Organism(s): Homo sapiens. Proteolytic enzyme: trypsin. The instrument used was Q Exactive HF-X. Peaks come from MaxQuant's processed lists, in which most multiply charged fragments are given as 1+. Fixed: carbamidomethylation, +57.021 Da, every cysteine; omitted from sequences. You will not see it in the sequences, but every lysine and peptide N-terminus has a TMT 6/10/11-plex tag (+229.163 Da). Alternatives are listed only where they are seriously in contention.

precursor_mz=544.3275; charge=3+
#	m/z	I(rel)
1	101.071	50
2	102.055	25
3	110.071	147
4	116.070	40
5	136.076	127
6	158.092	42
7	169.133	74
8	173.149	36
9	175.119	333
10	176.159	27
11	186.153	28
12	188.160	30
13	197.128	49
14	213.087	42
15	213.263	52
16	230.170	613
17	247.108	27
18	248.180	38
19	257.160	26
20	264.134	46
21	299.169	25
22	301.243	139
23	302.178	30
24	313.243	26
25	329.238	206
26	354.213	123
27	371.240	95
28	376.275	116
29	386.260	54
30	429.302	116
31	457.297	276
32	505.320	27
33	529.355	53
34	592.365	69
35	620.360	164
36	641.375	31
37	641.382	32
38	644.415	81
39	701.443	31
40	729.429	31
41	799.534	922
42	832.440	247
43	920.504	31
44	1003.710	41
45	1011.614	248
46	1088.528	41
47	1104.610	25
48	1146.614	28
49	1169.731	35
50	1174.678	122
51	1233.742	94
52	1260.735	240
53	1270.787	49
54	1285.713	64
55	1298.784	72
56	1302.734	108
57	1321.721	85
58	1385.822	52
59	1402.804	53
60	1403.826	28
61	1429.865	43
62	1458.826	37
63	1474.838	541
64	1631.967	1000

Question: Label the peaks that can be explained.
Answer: 175.12 (y(1)) | 371.24 (y(3)) | 799.53 (y(5)) | 1011.61 (y(7)) | 1174.68 (y(8)) | 1302.73 (y(9)) | 329.24 (b(1)) | 457.30 (b(2)) | 620.36 (b(3)) | 832.44 (b(5)) | 1260.74 (b(7)) | 158.09 (y(1)-NH3) | 257.16 (y(2)-NH3) | 354.21 (y(3)-NH3) | 1285.71 (y(9)-NH3) | 301.24 (a(1)) | 429.30 (a(2)) | 592.37 (a(3)) | 169.13 (internal PV-CO) | 197.13 (internal PV) | 213.09 (internal PD) | 641.38 (internal PDAK) | 101.07 (imm. Q) | 136.08 (imm. Y) | 230.17 (cleaved tag)

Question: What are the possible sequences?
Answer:
* VQYPDAKPVR [secure]